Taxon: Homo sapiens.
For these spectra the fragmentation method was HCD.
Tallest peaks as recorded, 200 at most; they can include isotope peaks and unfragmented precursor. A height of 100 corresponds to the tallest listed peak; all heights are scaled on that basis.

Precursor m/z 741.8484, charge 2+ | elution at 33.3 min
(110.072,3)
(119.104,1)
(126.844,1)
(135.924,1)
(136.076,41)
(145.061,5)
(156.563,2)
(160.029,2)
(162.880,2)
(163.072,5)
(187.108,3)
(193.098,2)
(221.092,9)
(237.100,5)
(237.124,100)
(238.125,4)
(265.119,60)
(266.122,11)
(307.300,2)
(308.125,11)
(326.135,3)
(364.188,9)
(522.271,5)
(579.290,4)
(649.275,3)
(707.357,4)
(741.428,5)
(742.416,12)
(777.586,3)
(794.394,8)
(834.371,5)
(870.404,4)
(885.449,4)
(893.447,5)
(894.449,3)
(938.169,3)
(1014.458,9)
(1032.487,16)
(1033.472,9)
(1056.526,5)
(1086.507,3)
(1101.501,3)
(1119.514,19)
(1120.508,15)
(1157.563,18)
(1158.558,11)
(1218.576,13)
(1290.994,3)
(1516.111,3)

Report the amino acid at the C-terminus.
The residue is serine (S).

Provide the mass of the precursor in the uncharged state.
(m/z − 1.00728) × 2 = 1481.682 Da.

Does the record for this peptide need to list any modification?
No, nothing to report.

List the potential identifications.
TYVSPTHVGSGAYGS
ID confidence: confident, 99%

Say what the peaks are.
110.072 imm H, 136.076 imm Y, 145.061 y2-H2O+, 163.072 y2+, 187.108 int VS, 193.098 int YG-CO, 221.092 int YG, 237.124 a2+, 238.125 a2+ isotope, 265.119 b2+, 266.122 b2+ isotope, 308.125 y3-H2O+, 326.135 y3+, 364.188 b3+, 579.290 b12++, 834.371 y9+, 885.449 b8+, 1014.458 y11-H2O+, 1032.487 y11+, 1086.507 b11+, 1101.501 y12-H2O+, 1119.514 y12+, 1120.508 y12+ isotope, 1157.563 b12+, 1158.558 b12+ isotope, 1218.576 y13+

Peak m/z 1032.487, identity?
The peak at m/z 1032.487 belongs to y11+, i.e. the last 11 residues (PTHVGSGAYGS), charge 1+.

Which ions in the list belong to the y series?
y2, y3, y9, y11, y12 and y13.

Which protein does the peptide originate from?
Mitogen-activated protein kinase 13 (MAPK13, O15264), residues 24 to 38.